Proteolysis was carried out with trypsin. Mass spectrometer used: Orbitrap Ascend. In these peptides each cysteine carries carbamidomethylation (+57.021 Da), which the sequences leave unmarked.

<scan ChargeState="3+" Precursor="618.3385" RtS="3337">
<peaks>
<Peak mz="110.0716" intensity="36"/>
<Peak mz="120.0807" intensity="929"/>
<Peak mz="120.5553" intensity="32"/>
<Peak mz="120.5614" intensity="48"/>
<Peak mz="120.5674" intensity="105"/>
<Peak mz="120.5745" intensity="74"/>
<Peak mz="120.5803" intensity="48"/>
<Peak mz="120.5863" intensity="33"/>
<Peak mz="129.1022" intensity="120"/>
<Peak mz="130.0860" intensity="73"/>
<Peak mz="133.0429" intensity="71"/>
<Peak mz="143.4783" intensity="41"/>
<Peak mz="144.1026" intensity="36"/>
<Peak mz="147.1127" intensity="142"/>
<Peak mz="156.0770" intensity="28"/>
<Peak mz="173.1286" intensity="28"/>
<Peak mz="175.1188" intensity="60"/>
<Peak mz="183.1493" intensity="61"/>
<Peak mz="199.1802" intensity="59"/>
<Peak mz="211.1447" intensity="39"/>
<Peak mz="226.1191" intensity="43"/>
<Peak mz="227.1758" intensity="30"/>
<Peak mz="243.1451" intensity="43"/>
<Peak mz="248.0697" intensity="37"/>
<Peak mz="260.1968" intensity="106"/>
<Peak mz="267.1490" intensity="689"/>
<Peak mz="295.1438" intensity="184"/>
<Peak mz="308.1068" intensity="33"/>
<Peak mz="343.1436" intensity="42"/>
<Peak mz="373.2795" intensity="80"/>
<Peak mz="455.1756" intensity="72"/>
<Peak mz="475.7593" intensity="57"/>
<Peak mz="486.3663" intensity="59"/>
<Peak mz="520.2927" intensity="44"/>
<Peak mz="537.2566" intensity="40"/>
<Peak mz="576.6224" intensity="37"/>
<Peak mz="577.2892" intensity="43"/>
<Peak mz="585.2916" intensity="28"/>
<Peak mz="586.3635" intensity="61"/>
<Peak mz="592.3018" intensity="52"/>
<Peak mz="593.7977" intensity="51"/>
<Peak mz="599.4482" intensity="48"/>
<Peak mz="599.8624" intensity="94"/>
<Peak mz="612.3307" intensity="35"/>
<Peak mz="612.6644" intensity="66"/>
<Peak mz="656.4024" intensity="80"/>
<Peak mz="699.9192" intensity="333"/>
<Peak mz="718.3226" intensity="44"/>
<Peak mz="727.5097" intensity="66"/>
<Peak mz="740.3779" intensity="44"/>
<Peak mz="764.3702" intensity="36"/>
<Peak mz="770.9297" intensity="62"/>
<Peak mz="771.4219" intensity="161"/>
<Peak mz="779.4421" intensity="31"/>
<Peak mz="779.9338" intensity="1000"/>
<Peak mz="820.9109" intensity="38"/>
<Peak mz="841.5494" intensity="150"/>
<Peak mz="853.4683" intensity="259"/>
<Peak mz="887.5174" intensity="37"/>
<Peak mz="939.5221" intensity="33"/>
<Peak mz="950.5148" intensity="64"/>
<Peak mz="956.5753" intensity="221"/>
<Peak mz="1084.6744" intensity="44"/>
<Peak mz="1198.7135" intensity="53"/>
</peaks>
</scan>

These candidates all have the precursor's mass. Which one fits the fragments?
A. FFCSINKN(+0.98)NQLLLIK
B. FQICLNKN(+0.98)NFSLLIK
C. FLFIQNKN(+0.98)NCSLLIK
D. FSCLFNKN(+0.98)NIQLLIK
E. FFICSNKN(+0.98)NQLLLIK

The peptide is FFCSINKN(+0.98)NQLLLIK (A). Ion matches (b and y): 17 for A, 5 for B, 5 for C, 11 for D and 14 for E.

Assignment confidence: 95%
Fragment annotation:
779.9338 → y13++
120.0807 → imm F
267.1490 → a2
699.9192 → y12++
853.4683 → y14++
956.5753 → y8
295.1438 → b2
771.4219 → y13-NH3++
841.5494 → y7
147.1127 → y1
129.1022 → y1-H2O
260.1968 → y2
599.8624 → y10++
373.2795 → y3
656.4024 → y11++
130.0860 → y1-NH3
455.1756 → b3
133.0429 → imm C(cam)
612.6644 → p-NH3+++
727.5097 → y6
770.9297 → y13-H2O++
199.1802 → int LL-CO
486.3663 → y4
1198.7135 → y10
599.4482 → y5
1084.6744 → y9
520.2927 → y13+++
243.1451 → int NK
248.0697 → int CS
612.3307 → p-H2O+++
308.1068 → int FC
227.1758 → int LL